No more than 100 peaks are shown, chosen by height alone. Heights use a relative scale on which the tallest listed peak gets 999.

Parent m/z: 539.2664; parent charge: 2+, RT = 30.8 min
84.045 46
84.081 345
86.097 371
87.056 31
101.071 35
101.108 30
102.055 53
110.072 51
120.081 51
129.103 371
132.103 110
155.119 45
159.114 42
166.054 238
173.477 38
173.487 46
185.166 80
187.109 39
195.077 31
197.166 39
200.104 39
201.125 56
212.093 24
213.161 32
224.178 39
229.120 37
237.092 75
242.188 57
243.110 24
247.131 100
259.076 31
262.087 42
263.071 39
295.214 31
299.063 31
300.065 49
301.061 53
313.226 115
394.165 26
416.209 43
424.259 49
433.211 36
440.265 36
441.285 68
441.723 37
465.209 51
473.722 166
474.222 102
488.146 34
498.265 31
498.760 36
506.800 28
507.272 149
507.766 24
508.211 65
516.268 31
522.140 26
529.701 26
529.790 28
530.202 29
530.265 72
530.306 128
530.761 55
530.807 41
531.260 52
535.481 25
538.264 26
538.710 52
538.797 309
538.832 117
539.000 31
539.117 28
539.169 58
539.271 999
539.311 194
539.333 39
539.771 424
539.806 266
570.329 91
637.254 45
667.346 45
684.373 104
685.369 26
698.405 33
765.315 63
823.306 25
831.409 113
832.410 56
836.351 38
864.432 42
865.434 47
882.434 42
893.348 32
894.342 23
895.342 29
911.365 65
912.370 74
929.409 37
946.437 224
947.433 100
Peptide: KLAQENM(+15.99)DL - firm
PTMs: oxidation on M7
Chemical formula: C44H76N12O17S
Calculated monoisotopic mass: 1076.5172 Da
Precursor error: +1.0 ppm
Share of listed intensity explained: 55%
Bond coverage: 7 of 8
Protein match: Catenin alpha-1 (CTNNA1, P35221)
Protein positions: 478-486
Organism: Homo sapiens
Observed mass: 1076.518 Da
Residues the ladder does not order: K1-L2
Marked peaks: 84.045 is immonium E-H2O, 84.081 is immonium K-NH3, 86.097 is immonium L/I, 87.056 is immonium N, 101.071 is immonium Q, 101.108 is a1, 102.055 is immonium E, 132.103 is y1, 224.178 is b2-H2O, 229.120 is y2-H2O, 242.188 is b2, 247.131 is y2, 295.214 is b3-H2O, 313.226 is b3, 394.165 is y3, 416.209 is b7(2+), 424.259 is b4-NH3, 441.285 is b4, 465.209 is b8-NH3(2+), 473.722 is b8(2+), 474.222 is b8(2+) isotope, 507.272 is prec-CH4SO(2+), 508.211 is y4, 530.265 is prec-H2O(2+), 539.271 is prec(2+), 539.771 is prec(2+) isotope, 570.329 is b5, 637.254 is y5, 667.346 is b6-NH3, 684.373 is b6, 765.315 is y6, 831.409 is b7, 832.410 is b7 isotope, 836.351 is y7, 882.434 is b8-CH4SO, 929.409 is b8-NH3, 946.437 is b8, 947.433 is b8 isotope

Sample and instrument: The biological source of the sample is Homo sapiens. Sample details: run type: fraction series; strain: SK-N-MC expressing HLA-A*02:01; material: cells; health: Ewing sarcoma; treatment: interferon gamma; dose: 100 IU/mL; time: 24 h; extract: HLA class I peptides (bb7.2 immunoprecipitation); fraction: 6. Take into account that no protease digestion was applied to these peptides. MS instrument: Orbitrap Fusion | fragmentation: HCD.